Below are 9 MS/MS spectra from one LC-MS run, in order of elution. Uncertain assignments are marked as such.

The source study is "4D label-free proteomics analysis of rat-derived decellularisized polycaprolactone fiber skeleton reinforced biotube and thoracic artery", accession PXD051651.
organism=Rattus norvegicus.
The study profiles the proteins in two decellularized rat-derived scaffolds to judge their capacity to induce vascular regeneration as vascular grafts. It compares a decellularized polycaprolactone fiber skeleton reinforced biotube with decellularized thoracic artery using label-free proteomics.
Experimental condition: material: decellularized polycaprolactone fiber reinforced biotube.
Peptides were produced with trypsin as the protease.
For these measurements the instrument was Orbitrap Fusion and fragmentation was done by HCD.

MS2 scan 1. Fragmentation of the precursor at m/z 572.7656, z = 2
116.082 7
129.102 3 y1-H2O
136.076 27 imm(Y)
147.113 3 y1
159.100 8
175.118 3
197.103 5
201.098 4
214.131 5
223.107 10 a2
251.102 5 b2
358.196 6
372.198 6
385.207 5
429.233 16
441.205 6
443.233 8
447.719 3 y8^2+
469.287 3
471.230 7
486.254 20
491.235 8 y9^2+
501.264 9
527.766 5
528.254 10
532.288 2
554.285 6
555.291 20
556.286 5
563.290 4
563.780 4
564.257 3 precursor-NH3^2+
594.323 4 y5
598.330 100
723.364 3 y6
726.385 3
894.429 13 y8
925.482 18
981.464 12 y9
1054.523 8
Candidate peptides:
- YSGNEGDKFK 99%

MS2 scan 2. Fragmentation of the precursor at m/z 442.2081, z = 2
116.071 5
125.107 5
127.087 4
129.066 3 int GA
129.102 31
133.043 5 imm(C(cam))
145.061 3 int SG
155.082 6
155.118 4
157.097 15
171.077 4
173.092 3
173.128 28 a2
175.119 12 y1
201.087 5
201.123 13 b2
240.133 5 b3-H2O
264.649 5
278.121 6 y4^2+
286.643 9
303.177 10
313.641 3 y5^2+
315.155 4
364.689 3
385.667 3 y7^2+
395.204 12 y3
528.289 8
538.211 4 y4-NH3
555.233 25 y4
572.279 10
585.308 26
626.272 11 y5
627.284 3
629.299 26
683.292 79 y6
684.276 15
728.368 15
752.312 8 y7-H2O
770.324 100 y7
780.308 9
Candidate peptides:
- LSGAC(cam)GYR 99%

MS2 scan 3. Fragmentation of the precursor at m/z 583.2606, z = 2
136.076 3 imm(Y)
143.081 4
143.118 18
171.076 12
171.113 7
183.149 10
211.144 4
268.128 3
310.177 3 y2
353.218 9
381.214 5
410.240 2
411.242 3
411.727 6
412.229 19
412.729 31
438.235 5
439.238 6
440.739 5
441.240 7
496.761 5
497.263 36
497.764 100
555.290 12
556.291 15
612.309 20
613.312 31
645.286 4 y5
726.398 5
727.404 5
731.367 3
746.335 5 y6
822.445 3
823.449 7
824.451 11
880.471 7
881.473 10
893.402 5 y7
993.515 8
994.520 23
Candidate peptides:
- GSQFTYGDYK 90%

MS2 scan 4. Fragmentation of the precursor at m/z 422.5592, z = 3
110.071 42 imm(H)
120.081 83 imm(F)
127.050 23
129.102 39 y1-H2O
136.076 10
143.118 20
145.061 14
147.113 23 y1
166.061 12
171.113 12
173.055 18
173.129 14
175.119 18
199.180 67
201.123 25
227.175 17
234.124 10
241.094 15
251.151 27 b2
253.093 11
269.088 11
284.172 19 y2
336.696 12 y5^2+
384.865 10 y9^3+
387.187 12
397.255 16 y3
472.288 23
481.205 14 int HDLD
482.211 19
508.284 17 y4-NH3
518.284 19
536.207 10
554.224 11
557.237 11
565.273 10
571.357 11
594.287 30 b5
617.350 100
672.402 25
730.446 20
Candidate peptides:
- LHDLDFQIHK 99%

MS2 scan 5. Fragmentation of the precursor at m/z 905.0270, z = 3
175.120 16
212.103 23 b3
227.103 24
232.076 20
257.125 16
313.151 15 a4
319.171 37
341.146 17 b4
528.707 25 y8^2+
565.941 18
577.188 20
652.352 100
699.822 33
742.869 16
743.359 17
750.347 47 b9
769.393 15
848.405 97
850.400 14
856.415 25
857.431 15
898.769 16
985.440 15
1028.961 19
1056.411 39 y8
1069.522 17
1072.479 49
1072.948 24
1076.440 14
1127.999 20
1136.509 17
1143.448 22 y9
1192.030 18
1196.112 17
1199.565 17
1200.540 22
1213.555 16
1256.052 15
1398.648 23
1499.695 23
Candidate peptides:
- GGPEPPASGEM(ox)DDNSLSPEAC(cam)YEC(cam)K 60%

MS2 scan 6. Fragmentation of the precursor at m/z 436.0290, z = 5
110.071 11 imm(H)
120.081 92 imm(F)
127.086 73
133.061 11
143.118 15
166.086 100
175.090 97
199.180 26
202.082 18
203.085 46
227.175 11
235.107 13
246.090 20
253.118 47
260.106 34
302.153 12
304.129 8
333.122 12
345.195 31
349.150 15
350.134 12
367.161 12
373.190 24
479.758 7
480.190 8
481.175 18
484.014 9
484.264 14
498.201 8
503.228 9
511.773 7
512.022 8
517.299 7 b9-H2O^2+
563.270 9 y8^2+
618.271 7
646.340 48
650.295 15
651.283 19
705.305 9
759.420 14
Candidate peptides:
- DQLRPSQLLHLFC(cam)QQHR 60%

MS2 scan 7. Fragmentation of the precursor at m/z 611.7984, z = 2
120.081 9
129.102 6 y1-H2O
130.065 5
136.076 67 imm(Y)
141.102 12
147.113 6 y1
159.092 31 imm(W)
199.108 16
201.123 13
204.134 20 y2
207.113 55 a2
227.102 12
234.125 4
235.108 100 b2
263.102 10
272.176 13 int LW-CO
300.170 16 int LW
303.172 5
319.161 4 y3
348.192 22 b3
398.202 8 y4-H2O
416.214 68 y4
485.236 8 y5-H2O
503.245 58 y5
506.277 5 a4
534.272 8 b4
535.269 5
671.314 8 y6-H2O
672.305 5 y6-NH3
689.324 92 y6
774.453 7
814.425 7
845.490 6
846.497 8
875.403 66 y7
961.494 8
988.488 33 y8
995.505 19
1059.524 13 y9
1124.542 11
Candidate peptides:
- YALWWSPDGK 99%

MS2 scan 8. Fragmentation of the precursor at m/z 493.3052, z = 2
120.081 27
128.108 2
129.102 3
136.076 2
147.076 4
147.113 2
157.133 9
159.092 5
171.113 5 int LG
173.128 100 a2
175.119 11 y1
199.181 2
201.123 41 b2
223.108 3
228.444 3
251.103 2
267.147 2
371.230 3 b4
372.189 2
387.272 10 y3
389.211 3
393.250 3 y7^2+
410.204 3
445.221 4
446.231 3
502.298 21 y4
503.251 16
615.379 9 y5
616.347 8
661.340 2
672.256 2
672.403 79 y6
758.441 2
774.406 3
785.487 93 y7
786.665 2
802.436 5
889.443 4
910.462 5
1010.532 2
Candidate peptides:
- SILGIDIVR 99%

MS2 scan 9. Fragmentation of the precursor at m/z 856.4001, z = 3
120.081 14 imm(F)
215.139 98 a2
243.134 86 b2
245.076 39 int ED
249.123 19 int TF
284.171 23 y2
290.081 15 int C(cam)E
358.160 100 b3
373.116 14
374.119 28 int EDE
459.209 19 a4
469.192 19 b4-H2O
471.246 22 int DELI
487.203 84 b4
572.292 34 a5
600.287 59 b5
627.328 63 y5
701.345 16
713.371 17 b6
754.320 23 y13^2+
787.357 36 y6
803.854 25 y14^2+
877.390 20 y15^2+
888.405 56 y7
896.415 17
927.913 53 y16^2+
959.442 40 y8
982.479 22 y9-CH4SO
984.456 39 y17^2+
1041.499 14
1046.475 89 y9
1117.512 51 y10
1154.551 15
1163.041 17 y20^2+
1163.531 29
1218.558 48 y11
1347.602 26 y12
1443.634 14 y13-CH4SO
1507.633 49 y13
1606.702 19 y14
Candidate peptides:
- IEDELITFVC(cam)ETASATC(cam)PM(ox)VHK 99%